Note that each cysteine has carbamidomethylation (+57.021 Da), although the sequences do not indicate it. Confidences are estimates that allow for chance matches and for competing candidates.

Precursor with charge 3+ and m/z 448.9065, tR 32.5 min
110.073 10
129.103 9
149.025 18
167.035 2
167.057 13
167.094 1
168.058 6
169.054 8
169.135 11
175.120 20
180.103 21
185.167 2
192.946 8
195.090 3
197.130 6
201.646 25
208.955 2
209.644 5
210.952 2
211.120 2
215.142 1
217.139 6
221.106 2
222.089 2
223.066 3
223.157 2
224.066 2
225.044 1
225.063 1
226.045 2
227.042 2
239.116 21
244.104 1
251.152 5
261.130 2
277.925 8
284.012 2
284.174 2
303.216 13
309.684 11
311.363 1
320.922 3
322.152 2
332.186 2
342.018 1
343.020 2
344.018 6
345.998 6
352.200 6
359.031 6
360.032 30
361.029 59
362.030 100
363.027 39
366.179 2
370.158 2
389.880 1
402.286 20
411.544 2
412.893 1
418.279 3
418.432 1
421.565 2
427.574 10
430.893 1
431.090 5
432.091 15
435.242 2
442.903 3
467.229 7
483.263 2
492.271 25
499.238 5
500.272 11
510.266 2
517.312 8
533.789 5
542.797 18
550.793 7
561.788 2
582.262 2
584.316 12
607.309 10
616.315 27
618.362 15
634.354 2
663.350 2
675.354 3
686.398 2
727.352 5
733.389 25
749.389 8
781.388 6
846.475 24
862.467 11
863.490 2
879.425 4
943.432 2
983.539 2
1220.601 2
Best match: LM(+15.99)THLDTDVKR
Confidence in the match: 99%
Lower-ranked matches: -
Elemental formula: C56H97N17O19S | Source protein: Chaperone Ric-8A (RIC8A, Q9NPQ8) | Protein positions: 380-390 | Protein's organism: Homo sapiens | Measured neutral mass: 1343.698 Da | Residues the ladder does not order: none
Ion assignments:
110.07,imm(H)
175.12,y1
197.13,b2-CH4SO
201.65,y3 2+
261.13,b2
303.22,y2
309.68,y5 2+
352.20,int THL
366.18,int HLD
402.29,y3
427.57,p-CH4SO 3+
435.24,b4-CH4SO
442.90,p-H2O 3+
467.23,int THLD
483.26,y8-H2O 2+
492.27,y8 2+
499.24,b4
517.31,y4
533.79,y9-H2O 2+
542.80,y9 2+
584.32,y10-CH4SO 2+
607.31,y10-H2O 2+
616.32,y10 2+
618.36,y5
663.35,b6-CH4SO
727.35,b6
733.39,y6
846.48,y7
879.43,b8-CH4SO
943.43,b8
983.54,y8

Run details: In terms of species, the sample is from Homo sapiens. Digestion: trypsin. Fragmentation by HCD.